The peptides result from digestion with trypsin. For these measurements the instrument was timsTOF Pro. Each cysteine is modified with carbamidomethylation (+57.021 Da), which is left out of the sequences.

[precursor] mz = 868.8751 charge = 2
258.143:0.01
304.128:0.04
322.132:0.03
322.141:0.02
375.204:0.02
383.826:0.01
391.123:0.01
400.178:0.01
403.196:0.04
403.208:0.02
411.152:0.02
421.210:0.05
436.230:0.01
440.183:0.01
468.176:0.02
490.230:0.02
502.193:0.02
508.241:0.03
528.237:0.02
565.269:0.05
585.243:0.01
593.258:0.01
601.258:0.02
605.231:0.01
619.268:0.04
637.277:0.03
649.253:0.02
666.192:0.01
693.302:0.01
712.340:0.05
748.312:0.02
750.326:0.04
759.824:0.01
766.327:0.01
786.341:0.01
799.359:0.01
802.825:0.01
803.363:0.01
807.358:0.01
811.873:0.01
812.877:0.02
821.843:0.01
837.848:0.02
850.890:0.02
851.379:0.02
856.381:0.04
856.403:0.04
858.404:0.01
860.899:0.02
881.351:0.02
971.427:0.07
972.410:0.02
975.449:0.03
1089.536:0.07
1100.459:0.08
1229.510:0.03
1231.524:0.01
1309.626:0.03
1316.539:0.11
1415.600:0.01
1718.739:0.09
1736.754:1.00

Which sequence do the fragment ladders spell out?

The precursor at m/z 868.8751 with charge 2+ has a neutral mass of 1735.736 Da.

y series, reading in from the C-terminus, initial value water plus a proton (19.018):
y? 436.230: +417.212 = residues left unassigned
y? 565.269: +129.039 = E
y? 712.340: +147.071 = F
y? 799.359: +87.019 = S
y? 971.427: +172.068 = possibly A + T, or D + G
y? 1100.459: +129.032 = E
y? 1229.510: +129.051 = E
y? 1316.539: +87.029 = S
y? 1415.600: +99.061 = V
Subtracting the last y ion from MH+: 321.14 = residues left unassigned

In the b series, reading runs from the N-terminus and begins at a proton (1.007):
b? 322.141: +321.134 = residues left unassigned
b? 421.210: +99.069 = V
b? 508.241: +87.031 = S
b? 637.277: +129.036 = E
b? 766.327: +129.050 = E
b? 881.351: +115.024 = D

From b 881.351, y 799.359 and the neutral mass: 57.04 = G

From these steps alone: <321.134>VSEEDGSFE<417.212>.

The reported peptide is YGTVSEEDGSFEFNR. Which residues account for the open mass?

321.134 = YGT (calculated 321.132)
417.212 = FNR (calculated 417.212)
Peptide mass: 1735.733 Da (calculated).

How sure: almost certain, 99%
Peak assignments: y3 +FNR 436.230, y4 +E 565.269, y5 +F 712.340, y6 +S 799.359, y7 +G 856.403, y8 +D 971.427, y9 +E 1100.459, y10 +E 1229.510, y11 +S 1316.539, y12 +V 1415.600, b3 +YGT 322.141, b4 +V 421.210, b5 +S 508.241, b6 +E 637.277, b7 +E 766.327, b8 +D 881.351, y13-NH3++ 750.326, b3-H2O 304.128, b4-H2O 403.196, b5-H2O 490.230, b6-H2O 619.268, b7-H2O 748.312, int GTV 258.143